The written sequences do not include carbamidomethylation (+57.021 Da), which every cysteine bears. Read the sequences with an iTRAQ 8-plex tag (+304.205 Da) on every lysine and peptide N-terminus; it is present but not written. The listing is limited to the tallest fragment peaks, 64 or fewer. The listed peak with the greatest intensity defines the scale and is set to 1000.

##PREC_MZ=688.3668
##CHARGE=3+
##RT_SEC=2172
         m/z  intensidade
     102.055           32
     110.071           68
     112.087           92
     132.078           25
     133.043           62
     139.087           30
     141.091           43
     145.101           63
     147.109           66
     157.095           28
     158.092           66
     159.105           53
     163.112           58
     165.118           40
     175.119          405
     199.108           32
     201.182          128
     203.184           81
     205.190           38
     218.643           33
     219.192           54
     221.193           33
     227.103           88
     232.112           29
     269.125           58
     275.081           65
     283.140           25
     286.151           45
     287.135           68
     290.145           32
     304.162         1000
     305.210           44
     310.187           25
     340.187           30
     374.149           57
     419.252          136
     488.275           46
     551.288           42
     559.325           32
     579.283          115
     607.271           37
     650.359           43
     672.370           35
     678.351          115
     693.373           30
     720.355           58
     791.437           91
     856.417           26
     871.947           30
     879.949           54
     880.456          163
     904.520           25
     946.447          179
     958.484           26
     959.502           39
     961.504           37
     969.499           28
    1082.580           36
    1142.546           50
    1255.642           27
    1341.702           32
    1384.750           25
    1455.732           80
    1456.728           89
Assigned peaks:
  175.119 y1 +R
  304.162 y2 +E
  607.271 y5 +STD
  720.355 y6 +I
  946.447 y8 +PE
  693.373 y12^2
  419.252 b1 +N
  579.283 b2 +C
  678.351 b3 +V
  791.437 b4 +L
  904.520 b5 +L
  559.325 b7^2 +GR
  672.370 b9^2 +PE
  880.456 b13^2
  158.092 y1-17
  286.151 y2-18
  287.135 y2-17
  1142.546 y10-17
  1255.642 y11-17
  871.947 b13-17^2
  551.288 a2
  650.359 a3
  199.108 internal PE-28
  227.103 internal PE
  340.187 internal PEI
  102.055 immonium E
  112.087 immonium R-17
  133.043 immonium C(cam)
  305.210 intact tag
Ranked matches:
#1 NCVLLGRPEISTDER [99%]
Precursor mass error: +0.1 ppm; Explained intensity: 66%; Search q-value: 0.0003; Residues the ladder does not order: G6-R7, P8-E9, S11-D13

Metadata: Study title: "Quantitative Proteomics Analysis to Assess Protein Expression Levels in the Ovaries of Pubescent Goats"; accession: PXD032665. Taxonomy: Capra hircus. The sample: strain: Anhui white goat; material: ovary; itraq mix: prepubertal and pubertal ovaries. enzyme=trypsin. The peptides were measured on Q Exactive HF.